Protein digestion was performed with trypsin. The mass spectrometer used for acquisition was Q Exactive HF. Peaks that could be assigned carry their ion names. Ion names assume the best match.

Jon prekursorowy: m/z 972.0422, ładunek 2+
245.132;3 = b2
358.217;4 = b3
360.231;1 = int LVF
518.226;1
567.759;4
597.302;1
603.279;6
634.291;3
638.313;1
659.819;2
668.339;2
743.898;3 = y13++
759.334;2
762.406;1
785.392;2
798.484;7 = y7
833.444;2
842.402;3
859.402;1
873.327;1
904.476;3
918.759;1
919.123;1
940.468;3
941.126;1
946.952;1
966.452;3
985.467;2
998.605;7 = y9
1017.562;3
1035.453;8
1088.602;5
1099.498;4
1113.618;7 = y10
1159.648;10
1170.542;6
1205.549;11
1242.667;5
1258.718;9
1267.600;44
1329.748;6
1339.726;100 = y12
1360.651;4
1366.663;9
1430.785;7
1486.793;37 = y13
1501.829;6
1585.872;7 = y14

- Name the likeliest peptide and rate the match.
  IMLVFPEDVTPQVLVSR
Estimated confidence: near certain

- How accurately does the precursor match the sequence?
  A theoretical m/z of 972.0372 puts the error at +5.2 ppm.

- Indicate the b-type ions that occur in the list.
  b2 and b3.

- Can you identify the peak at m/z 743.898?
  The ion y13++ accounts for m/z 743.898: the last 13 residues (FPEDVTPQVLVSR), charge 2+.

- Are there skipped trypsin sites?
  No.